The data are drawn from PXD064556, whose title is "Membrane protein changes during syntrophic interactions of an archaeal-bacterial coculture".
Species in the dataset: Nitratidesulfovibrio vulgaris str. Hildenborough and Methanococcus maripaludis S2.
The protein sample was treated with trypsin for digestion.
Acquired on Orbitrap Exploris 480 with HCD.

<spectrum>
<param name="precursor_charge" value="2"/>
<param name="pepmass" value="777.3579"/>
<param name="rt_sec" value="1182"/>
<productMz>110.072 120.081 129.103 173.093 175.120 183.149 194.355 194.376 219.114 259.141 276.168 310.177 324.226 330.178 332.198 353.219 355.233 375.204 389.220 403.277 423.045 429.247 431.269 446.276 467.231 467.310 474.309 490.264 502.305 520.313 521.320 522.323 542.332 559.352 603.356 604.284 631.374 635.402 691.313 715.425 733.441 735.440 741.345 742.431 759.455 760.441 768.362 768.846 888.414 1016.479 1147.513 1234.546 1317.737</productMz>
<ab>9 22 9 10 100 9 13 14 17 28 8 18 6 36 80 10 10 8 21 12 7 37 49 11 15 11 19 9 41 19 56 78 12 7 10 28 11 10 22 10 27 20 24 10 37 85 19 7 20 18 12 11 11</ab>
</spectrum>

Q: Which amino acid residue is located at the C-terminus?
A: Arginine, R.

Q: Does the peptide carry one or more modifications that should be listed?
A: No modification to report.

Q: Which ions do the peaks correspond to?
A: {"y1": 175.120, "y4": 604.284, "y5": 741.345, "F immonium": 120.081, "y10++": 691.313, "y6": 888.414, "y7": 1016.479, "y3": 467.231, "y8": 1147.513, "y9": 1234.546, "b2": 173.093, "H immonium": 110.072, "precursor-NH3++": 768.846}

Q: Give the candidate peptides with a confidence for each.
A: {"ATFSMQFHHYER": "99%"}

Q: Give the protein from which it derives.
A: Elongation factor G (fusA, Q72CI3, Nitratidesulfovibrio vulgaris), residues 666 to 677.

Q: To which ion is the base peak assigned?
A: The annotation at m/z 175.120 is y1, which stands for the last residue (R), charge 1+.

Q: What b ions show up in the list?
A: b2.